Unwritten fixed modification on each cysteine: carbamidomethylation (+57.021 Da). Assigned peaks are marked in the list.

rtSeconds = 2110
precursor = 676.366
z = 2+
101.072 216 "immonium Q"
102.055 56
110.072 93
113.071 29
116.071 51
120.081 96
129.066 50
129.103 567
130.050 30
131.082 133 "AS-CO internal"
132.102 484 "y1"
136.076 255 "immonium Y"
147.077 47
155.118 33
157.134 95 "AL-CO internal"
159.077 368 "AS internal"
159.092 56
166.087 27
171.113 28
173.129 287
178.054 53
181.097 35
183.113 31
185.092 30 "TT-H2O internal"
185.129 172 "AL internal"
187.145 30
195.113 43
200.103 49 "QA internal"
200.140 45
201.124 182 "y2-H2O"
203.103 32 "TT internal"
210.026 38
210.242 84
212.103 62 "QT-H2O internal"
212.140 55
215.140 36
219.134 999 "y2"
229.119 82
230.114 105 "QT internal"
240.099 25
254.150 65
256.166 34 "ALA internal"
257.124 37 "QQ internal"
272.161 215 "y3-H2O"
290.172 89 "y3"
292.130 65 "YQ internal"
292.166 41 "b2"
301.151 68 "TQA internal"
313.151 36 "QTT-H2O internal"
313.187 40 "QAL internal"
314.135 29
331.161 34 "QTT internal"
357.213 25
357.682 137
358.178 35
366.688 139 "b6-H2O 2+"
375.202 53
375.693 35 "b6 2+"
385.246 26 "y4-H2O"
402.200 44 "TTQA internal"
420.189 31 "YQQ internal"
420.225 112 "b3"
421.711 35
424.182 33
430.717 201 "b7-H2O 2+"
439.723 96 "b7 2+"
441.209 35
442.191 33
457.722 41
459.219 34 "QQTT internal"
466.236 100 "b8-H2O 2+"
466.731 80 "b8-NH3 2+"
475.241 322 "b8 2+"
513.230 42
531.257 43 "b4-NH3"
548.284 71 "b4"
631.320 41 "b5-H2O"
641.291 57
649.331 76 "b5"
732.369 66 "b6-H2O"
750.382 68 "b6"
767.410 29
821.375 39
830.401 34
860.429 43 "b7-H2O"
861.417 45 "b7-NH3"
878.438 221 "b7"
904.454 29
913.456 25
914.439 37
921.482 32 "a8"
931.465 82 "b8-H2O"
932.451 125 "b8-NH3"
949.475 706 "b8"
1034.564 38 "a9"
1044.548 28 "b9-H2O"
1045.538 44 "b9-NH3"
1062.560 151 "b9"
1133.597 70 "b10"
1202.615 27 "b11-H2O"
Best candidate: KYQQTTQALASL (prob. 99%)
Modifications: none
Share of listed intensity explained: 71%
Cleavages seen: 10 of 11
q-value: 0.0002
Measured neutral mass: 1350.717 Da

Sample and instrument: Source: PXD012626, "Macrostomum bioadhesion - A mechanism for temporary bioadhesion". The sample originates from Macrostomum lignano. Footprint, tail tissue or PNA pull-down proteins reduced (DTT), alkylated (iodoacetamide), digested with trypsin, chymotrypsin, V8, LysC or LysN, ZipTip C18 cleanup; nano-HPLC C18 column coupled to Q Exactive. Proteins were subjected to digestion with Lys-N. Instrument used: Q Exactive. Fragmentation used: HCD.